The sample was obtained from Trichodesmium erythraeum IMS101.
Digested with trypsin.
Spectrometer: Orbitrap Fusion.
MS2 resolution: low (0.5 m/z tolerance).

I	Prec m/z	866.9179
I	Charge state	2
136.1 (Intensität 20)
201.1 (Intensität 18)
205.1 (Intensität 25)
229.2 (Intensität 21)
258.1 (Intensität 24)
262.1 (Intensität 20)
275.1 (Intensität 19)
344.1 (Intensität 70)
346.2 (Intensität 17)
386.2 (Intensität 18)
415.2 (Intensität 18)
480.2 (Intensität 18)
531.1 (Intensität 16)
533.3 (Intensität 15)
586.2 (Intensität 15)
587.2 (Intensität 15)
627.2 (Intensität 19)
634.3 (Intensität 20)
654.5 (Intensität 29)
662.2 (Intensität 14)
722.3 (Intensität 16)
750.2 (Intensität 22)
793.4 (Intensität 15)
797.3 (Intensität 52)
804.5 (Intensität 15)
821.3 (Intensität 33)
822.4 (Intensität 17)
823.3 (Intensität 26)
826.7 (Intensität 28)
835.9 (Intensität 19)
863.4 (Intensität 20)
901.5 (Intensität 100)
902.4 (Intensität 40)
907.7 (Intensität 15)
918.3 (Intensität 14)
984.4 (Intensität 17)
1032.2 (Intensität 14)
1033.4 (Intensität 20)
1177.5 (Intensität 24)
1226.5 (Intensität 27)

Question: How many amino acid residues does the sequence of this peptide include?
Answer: 15 amino acid residues.

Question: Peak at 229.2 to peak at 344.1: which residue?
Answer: With a residue mass of 115.0, aspartate (D) matches the gap of 114.9.

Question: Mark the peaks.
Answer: y2 +QK (275.1); y4 +EE (533.3); y5 +T (634.3); y7 +GL (804.5); y8 +P (901.5); y10 +EM[+15.9949] (1177.5); b2 +VE (229.2); b3 +D (344.1); y2-NH3 (258.1); y3-H2O (386.2); a2 (201.1); a4 (415.2); y8+i (902.4)

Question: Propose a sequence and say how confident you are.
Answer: VEDVLEM[+15.9949]PGLTEEQK
Probability correct: 99%
Lower-ranked matches: none

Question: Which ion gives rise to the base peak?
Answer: m/z 901.5, ion y8, the last 8 residues (PGLTEEQK), charge 1+.

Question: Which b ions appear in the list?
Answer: b2 and b3.

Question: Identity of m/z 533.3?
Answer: At m/z 533.3: y4, corresponding to the last 4 residues (EEQK), charge 1+.

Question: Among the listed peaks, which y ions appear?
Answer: y2, y4, y5, y7, y8 and y10.